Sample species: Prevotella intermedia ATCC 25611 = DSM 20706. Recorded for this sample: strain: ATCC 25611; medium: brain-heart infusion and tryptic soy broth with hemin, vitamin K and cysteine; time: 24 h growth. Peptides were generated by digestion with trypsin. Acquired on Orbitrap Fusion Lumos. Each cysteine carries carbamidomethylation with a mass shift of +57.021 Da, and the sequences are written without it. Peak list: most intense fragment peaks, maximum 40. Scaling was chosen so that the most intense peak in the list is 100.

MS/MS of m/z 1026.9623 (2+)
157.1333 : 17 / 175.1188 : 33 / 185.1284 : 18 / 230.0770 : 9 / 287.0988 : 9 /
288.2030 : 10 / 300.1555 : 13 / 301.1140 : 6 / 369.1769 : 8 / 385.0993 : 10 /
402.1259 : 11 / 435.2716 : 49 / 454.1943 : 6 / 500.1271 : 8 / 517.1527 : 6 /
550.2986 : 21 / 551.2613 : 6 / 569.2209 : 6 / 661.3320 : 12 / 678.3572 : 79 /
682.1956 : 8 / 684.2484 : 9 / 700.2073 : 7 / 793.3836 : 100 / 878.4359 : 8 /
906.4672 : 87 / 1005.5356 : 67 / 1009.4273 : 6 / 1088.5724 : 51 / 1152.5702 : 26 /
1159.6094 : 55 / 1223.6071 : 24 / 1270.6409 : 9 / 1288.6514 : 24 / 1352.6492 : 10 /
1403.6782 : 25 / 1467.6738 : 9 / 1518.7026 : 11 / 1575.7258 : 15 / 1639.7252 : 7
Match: LADNGDDEAM(ox)VIDQDFLR (firm)
Modifications: oxidation on M10 | Chemical formula: C85H133N23O34S | Calculated mass: 2051.9106 Da | Error: -0.3 ppm | Bond coverage: 15 of 17 | Organism: Prevotella intermedia | Neutral mass: 2051.910 Da | Order not shown by the fragments: L1-A2, G5-D6
Annotation: a2 157.1333 | y1 175.1188 | b2 185.1284 | int. DN 230.0770 | int. DNG 287.0988 | y2 288.2030 | b3 300.1555 | int. ADN 301.1140 | int. DNGD 402.1259 | y3 435.2716 | b5-NH3 454.1943 | y4 550.2986 | b6-NH3 569.2209 | y5-NH3 661.3320 | y5 678.3572 | b7-NH3 684.2484 | y6 793.3836 | y7 906.4672 | y8 1005.5356 | y9-CH4SO 1088.5724 | y9 1152.5702 | y10-CH4SO 1159.6094 | y10 1223.6071 | y11-CH4SO 1288.6514 | y11 1352.6492 | y12-CH4SO 1403.6782 | y12 1467.6738 | y13-CH4SO 1518.7026 | y14-CH4SO 1575.7258 | y14 1639.7252